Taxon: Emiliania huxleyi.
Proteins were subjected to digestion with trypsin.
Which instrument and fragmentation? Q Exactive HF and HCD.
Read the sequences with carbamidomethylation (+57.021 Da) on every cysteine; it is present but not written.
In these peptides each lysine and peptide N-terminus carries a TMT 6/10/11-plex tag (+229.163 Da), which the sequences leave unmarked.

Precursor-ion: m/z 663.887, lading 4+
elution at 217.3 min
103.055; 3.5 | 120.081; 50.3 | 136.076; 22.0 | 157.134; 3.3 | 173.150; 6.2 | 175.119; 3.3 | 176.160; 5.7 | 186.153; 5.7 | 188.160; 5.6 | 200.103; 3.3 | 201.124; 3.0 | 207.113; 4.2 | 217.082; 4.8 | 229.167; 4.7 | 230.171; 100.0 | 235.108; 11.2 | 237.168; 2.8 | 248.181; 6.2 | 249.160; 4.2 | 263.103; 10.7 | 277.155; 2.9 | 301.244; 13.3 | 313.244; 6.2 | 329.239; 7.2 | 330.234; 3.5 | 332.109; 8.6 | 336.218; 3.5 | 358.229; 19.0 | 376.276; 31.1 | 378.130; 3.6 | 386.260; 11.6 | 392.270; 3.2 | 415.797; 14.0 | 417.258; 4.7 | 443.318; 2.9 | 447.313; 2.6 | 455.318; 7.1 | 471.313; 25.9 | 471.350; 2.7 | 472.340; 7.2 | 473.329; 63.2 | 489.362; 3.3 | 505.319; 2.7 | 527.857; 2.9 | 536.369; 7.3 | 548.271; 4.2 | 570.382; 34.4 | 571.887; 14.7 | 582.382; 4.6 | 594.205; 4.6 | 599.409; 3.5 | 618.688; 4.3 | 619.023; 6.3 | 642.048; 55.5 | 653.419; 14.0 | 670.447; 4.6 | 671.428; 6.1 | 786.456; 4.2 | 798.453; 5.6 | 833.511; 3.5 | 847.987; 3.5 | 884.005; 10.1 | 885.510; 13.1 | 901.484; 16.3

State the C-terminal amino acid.
Lysine (K)

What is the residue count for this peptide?
The peptide has 17 residues.

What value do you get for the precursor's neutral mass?
With 1.00728 as the proton mass, (m/z − 1.00728) × 4 = 2651.519 Da.

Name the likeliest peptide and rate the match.
QIVTDDFDALYAQLKPK
Est. probability: 99%

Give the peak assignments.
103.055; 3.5 ? | 120.081; 50.3 imm(F) | 136.076; 22.0 imm(Y) | 157.134; 3.3 ? | 173.150; 6.2 ? | 175.119; 3.3 ? | 176.160; 5.7 ? | 186.153; 5.7 ? | 188.160; 5.6 ? | 200.103; 3.3 int AQ | 201.124; 3.0 int VT | 207.113; 4.2 int YA-CO | 217.082; 4.8 int TD | 229.167; 4.7 ? | 230.171; 100.0 tag ion | 235.108; 11.2 int YA | 237.168; 2.8 y2^2 | 248.181; 6.2 ? | 249.160; 4.2 int LY-CO | 263.103; 10.7 int DF | 277.155; 2.9 int LY | 301.244; 13.3 ? | 313.244; 6.2 ? | 329.239; 7.2 ? | 330.234; 3.5 a1 | 332.109; 8.6 int TDD | 336.218; 3.5 ? | 358.229; 19.0 b1 | 376.276; 31.1 y1 | 378.130; 3.6 int DDF | 386.260; 11.6 ? | 392.270; 3.2 ? | 415.797; 14.0 y3^2 | 417.258; 4.7 ? | 443.318; 2.9 a2 | 447.313; 2.6 ? | 455.318; 7.1 y2-H2O | 471.313; 25.9 b2 | 471.350; 2.7 int LK | 472.340; 7.2 y4^2 | 473.329; 63.2 y2 | 489.362; 3.3 ? | 505.319; 2.7 ? | 527.857; 2.9 y5-NH3^2 | 536.369; 7.3 y5^2 | 548.271; 4.2 ? | 570.382; 34.4 b3 | 571.887; 14.7 y6^2 | 582.382; 4.6 ? | 594.205; 4.6 ? | 599.409; 3.5 int QLK | 618.688; 4.3 ? | 619.023; 6.3 ? | 642.048; 55.5 ? | 653.419; 14.0 y7^2 | 670.447; 4.6 int AQLK | 671.428; 6.1 b4 | 786.456; 4.2 b5 | 798.453; 5.6 ? | 833.511; 3.5 ? | 847.987; 3.5 ? | 884.005; 10.1 ? | 885.510; 13.1 ? | 901.484; 16.3 b6

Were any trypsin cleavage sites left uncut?
None.

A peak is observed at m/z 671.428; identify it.
m/z: 671.428 | Ion: b4 | Description: the first 4 residues (QIVT), charge 1+